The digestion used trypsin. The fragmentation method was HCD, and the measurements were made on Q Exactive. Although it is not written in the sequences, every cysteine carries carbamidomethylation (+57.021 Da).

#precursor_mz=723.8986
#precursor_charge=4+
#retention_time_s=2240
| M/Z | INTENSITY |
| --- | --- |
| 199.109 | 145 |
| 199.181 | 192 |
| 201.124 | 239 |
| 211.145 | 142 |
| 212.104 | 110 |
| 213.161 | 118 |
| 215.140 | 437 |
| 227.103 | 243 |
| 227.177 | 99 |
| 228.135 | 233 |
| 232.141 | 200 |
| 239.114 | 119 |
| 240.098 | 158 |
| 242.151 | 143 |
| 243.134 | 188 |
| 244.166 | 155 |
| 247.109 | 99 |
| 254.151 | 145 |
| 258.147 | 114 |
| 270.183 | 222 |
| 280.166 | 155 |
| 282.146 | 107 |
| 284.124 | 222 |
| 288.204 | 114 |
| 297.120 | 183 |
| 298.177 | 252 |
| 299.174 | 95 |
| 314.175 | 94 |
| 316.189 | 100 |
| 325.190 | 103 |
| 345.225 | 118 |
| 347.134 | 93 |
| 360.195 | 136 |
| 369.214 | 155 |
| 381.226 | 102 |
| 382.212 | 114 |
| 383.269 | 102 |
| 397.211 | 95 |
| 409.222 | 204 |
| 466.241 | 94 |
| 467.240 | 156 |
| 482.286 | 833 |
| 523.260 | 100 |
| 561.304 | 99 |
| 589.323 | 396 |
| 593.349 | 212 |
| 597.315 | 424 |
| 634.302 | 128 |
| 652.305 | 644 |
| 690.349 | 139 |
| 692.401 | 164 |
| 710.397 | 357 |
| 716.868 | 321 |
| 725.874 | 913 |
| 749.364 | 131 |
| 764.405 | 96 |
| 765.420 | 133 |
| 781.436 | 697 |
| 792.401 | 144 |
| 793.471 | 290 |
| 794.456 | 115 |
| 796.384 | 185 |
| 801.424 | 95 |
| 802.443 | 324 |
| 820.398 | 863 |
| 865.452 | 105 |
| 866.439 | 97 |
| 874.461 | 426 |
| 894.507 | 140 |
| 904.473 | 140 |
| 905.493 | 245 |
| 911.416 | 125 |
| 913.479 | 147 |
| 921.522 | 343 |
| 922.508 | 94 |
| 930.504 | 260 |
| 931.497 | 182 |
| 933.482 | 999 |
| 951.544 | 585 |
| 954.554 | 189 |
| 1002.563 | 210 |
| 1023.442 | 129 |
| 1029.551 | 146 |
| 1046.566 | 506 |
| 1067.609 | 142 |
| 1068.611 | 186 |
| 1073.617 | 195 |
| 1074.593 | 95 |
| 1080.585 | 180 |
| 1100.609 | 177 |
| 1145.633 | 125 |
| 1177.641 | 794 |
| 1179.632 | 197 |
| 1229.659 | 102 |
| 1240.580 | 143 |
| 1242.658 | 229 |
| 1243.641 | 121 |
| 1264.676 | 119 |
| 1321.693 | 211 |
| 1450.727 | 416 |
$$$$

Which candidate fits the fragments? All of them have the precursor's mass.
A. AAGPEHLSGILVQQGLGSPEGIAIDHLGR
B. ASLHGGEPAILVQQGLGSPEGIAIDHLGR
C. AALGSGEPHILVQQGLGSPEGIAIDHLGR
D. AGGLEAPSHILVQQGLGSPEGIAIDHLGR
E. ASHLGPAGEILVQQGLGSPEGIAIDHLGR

The peptide is ASLHGGEPAILVQQGLGSPEGIAIDHLGR (B).

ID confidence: 99%
Fragment ions:
232.141	y2
345.225	y3
482.286	y4
597.315	y5
710.397	y6
781.436	y7
894.507	y8
951.544	y9
1080.585	y10
1177.641	y11
589.323	y11^2+
1264.676	y12
1321.693	y13
874.461	y17^2+
1242.658	y25^2+
409.222	b4
466.241	b5
523.260	b6
652.305	b7
749.364	b8
820.398	b9
933.482	b10
467.240	b10^2+
1046.566	b11
1145.633	b12
764.405	y7-17
382.212	y7-18^2+
801.424	y16-18^2+
865.452	y17-18^2+
254.151	b3-18
634.302	b7-18
244.166	a3
381.226	a4
792.401	a9
905.493	a10
199.109	int(EP-28)
199.181	int(IL-28)
201.124	int(SL)
213.161	int(LV)
227.103	int(EP)
227.177	int(IL)
228.135	int(VQ)
242.151	int(GIA)
258.147	int(LGS)
284.124	int(GEP)
299.174	int(QGL)
397.211	int(PEGI)
Probable co-eluting peptide: TLEAVQSLLEQGR (2+, m/z 722.40): b2 215.140, y7 802.443, y8 930.504, y10 1100.609, y11 1229.659